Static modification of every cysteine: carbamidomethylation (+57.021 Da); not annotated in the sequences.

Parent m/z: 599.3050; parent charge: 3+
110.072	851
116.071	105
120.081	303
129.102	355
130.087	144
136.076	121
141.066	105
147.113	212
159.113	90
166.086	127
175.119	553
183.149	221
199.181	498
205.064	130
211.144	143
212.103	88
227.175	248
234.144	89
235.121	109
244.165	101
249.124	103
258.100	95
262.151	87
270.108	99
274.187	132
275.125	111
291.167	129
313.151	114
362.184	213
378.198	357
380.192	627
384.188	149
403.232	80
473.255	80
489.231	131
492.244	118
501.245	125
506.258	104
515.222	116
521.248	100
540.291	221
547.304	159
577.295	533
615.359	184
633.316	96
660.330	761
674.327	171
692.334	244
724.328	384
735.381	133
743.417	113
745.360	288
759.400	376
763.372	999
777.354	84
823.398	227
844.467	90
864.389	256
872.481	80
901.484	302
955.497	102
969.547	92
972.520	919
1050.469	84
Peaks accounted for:
y1: 147.113
y2: 234.144
y3: 291.167
y4: 378.198
y5: 506.258
y6: 577.295
y7: 724.328
y8: 823.398
y13(2+): 660.330
b3: 380.192
b6: 692.334
b7: 763.372
y1-H2O: 129.102
y1-NH3: 130.087
y5-NH3: 489.231
y8-CH4SO: 759.400
y9-CH4SO: 872.481
b3-H2O: 362.184
b6-H2O: 674.327
b7-H2O: 745.360
b9-H2O: 955.497
a7: 735.381
int PL-CO: 183.149
int PL: 211.144
int PTN: 313.151
int PTNA: 384.188
H immonium: 110.072
Peptide candidates:
#1 ELHPTNAPLVM[Oxidation]AQSGSK	high, 99%
Mods: oxidation on M11 | Molecular formula: C76H126N22O26S | Calculated monoisotopic mass: 1794.8934 Da | Mass error: -0.1 ppm | Bonds covered: 12 of 16 | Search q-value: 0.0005 | Protein match: DNA-directed RNA polymerase subunit (LOC118275698, A0A9R0DDX0) | Position in protein: 771-787 | Order not shown by the fragments: E1-H3, T5-N6, P8-L9

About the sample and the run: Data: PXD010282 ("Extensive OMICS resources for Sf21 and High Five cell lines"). The study covers Spodoptera frugiperda and Trichoplusia ni. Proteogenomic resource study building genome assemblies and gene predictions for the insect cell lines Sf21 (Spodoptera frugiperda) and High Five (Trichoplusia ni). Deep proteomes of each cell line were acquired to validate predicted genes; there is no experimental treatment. Sample conditions: strain: Sf21; material: cells; extract: tryptic peptides, high pH reversed-phase prefractionated; method: MaxQuant Andromeda peak list, HCD FTMS. The proteins underwent trypsin digestion. Where isotope peaks gave a fragment's charge, it was converted to its singly charged m/z.